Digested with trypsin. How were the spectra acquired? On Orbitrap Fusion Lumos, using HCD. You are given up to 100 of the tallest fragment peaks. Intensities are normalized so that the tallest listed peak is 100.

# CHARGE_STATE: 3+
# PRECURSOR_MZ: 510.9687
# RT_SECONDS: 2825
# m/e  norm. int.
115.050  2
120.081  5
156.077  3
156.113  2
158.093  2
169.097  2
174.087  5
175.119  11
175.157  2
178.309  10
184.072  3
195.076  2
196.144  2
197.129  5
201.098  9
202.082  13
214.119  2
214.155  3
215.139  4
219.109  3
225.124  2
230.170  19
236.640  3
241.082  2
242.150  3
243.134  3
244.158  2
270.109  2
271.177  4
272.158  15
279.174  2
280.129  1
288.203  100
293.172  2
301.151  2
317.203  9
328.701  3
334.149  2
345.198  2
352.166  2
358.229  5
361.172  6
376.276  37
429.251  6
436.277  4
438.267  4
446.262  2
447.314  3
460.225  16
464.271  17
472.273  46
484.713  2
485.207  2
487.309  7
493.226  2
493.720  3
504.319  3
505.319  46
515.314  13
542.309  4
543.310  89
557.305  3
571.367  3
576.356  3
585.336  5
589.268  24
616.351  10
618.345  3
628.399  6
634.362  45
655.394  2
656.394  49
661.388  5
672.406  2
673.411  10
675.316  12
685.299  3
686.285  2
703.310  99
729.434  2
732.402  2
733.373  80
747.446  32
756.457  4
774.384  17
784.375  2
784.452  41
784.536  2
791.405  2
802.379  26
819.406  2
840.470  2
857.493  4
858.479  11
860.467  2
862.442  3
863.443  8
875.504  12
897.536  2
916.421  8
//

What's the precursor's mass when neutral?
The expression (m/z − 1.00728) × 3 evaluates to 1529.884 Da.

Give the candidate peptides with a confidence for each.
  [TMT6plex]-QNAIQLEEK[TMT6plex] (very high)

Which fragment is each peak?
int(IQ-CO) (214.155), int(LE-CO) (215.139), int(LE-H2O) (225.124), tag ion (230.170), int(IQ) (242.150), int(LE) (243.134), y2-H2O++ (244.158), b1 (358.229), y1 (376.276), y5-H2O++ (429.251), b2 (472.273), y2-H2O (487.309), y2 (505.319), a3 (515.314), b3 (543.310), y3-H2O (616.351), a4 (628.399), y3 (634.362), b4 (656.394), y4-H2O (729.434), y4 (747.446), a5 (756.457), b5 (784.452), y5-H2O (857.493), y5-NH3 (858.479), y5 (875.504), b6 (897.536)

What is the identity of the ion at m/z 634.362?
For m/z 634.362, the assignment is y3: the last 3 residues (EEK), charge 1+.

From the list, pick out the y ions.
y1, y2, y3, y4 and y5.

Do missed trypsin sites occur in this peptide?
None present.

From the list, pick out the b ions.
b1, b2, b3, b4, b5 and b6.